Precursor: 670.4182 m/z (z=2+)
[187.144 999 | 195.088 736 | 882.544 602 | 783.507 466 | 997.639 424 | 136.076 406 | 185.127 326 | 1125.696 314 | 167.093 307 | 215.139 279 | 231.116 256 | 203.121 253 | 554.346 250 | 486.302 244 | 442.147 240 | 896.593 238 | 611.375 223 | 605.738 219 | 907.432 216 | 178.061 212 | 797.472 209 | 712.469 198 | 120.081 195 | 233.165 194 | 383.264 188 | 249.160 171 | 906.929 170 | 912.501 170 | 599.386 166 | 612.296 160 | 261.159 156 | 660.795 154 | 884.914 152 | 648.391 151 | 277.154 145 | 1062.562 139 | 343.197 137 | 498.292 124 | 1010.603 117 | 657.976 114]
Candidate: TLQTIALLGYLK(+6)
Match probability: 99%
Calculated mass: 1338.8218 Da
Mass error: +0.0 ppm
Bonds covered: 7 of 11
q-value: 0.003
Protein: SWI/SNF-related matrix-associated actin-dependent regulator of chromatin subfamily A member 1 (SMARCA1, P28370)
Position in protein: 215-226
Fragment matches: imm Y 136.08, int(IA) 185.13, a2 187.14, b2 215.14, int(YL-28) 249.16, int(YL) 277.15, b3 343.20, y4 486.30, y10-18^2+ 554.35, y5 599.39, y11-17^2+ 611.38, y6 712.47, y7 783.51, y8 896.59, y9 997.64, y10 1125.70

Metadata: Derived from Homo sapiens. Recorded for this sample: material: kidney cells; treatment: proteasome inhibitor MG132; dose: 1 mM; time: 16 hours; medium: SILAC DMEM with 10% dialyzed fetal bovine serum; extract: K-ε-GG ubiquitin remnant peptide enrichment; method: SILAC (heavy Arg10/Lys6 vs light), Orbitrap Elite; silac mix: ASB11 overexpression (heavy) vs empty vector (light). Protease used: trypsin. Fragmentation | HCD.